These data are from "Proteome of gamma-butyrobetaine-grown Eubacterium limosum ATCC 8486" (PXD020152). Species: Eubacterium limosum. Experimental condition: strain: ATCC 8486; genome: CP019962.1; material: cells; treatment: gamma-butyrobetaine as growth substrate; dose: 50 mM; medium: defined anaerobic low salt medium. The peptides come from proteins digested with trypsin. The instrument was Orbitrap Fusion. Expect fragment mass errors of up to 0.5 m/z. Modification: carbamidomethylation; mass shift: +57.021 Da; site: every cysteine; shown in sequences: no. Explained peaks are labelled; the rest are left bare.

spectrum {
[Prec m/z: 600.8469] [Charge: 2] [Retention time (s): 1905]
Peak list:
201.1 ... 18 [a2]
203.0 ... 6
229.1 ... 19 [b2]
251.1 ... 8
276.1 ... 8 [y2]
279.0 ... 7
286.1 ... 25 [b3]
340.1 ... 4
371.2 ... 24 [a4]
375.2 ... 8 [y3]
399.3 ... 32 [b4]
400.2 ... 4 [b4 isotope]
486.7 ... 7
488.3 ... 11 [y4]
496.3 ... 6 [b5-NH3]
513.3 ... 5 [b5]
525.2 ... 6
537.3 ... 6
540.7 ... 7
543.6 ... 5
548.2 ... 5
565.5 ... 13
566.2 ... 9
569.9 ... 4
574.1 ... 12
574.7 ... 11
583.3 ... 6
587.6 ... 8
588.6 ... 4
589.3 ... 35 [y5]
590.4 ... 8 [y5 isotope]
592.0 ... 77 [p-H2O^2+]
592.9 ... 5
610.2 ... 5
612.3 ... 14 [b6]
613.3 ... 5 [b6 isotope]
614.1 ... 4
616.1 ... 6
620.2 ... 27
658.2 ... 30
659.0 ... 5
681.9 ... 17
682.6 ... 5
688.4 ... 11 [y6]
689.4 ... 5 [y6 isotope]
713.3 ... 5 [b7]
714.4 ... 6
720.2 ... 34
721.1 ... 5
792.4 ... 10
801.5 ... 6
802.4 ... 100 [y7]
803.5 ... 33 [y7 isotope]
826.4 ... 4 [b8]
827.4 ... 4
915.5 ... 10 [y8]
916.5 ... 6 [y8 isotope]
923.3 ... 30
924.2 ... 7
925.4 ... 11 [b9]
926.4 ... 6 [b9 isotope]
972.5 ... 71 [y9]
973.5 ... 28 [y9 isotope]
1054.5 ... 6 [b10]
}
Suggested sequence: DLGINVTLVEK
Confidence in the match: 99%
Modifications: none | Molecular formula: C53H93N13O18 | Share of listed intensity explained: 64%